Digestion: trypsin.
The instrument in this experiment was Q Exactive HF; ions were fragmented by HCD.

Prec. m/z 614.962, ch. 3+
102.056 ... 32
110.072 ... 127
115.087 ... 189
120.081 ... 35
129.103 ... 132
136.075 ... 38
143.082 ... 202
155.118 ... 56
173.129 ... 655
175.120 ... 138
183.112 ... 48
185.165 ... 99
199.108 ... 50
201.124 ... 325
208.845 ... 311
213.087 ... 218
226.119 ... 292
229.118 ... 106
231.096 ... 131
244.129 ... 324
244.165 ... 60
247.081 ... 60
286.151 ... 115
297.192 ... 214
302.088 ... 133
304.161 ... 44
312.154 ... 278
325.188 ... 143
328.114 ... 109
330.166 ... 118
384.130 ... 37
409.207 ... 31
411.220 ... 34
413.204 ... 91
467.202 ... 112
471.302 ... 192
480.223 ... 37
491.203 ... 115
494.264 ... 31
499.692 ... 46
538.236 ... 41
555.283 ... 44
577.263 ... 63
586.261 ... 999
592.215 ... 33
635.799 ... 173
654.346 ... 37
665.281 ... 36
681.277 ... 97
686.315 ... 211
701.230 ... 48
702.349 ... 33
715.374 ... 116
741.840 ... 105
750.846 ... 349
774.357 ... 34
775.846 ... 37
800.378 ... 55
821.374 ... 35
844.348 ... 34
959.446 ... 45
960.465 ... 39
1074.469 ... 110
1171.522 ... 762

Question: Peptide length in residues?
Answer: 17 amino acid residues.

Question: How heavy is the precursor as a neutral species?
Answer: Evaluating 3 × (m/z − 1.00728) gives 1841.864 Da.

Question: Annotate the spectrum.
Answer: y2 = 244.17 | y4 = 471.30 | y6 = 715.37 | y8 = 959.45 | y8^2 = 480.22 | y9 = 1074.47 | y10 = 1171.52 | y10^2 = 586.26 | y11^2 = 635.80 | y12^2 = 686.32 | y13^2 = 750.85 | y14^2 = 800.38 | b2 = 143.08 | b3 = 244.13 | y1-H2O = 129.10 | y10-H2O^2 = 577.26 | y13-H2O^2 = 741.84 | b3-H2O = 226.12 | b4-H2O = 325.19 | b6-H2O = 555.28 | b7-H2O = 654.35 | a2 = 115.09 | int TV-CO = 173.13 | int TV-H2O = 183.11 | int TV = 201.12 | int PD = 213.09 | int VE = 229.12 | int ET = 231.10 | int VPD = 312.15 | int PDD = 328.11 | int TVE = 330.17 | int TVPD = 413.20 | int PDDEED = 701.23 | immonium E = 102.06

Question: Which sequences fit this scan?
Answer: AATVETVPDDEEDARPK (prob. 0.99)

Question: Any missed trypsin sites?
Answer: Zero missed sites.

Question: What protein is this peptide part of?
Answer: E3 UFM1-protein ligase 1 homolog (At3g46220, Q9LX73), residues 430 to 446; the same sequence is also encoded elsewhere (other genes: 3).